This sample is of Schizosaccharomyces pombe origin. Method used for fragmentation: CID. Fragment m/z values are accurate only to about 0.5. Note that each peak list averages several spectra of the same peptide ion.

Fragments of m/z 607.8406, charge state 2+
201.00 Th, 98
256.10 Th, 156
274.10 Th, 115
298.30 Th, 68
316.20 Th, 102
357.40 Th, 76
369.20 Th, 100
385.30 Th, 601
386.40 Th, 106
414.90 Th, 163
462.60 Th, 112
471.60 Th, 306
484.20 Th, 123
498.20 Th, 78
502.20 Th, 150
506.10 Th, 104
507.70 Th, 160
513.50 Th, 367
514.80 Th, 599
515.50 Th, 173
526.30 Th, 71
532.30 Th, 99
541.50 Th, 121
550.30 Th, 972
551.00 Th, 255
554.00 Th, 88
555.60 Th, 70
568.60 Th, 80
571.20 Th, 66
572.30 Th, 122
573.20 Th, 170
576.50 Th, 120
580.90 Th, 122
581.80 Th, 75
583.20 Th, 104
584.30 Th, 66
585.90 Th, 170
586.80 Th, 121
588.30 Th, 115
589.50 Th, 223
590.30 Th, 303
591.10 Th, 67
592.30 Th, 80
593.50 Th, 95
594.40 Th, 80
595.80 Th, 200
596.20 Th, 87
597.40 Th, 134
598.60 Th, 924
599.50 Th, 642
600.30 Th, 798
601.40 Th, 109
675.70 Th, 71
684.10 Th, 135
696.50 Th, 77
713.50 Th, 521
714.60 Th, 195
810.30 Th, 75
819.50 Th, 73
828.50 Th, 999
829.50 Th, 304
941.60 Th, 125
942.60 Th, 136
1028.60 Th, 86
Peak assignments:
mz,ion
828.50,y7
550.30,y10++
598.60,parent-H2O++
600.30,y5
385.30,y3
514.80,y9++
713.50,y6
513.50,y4
471.60,y8++
829.50,y7 isotope
714.60,y6 isotope
414.90,y7++
256.10,b3-H2O
502.20,b5
597.40,b6-H2O
941.60,y8
484.20,b5-H2O
274.10,b3
601.40,y5 isotope
386.40,y3 isotope
369.20,b4-H2O
1028.60,y9
696.50,y6-NH3
357.40,y6++
Potential peptides:
1. DASIDLSKPLR (prob. 0.99)
Mods: none
Formula: C52H91N15O18
Theoretical neutral mass: 1213.6667 Da
Intensity explained: 61%
Bond coverage: 8 of 10
Residues whose order the peaks leave open: P9-R11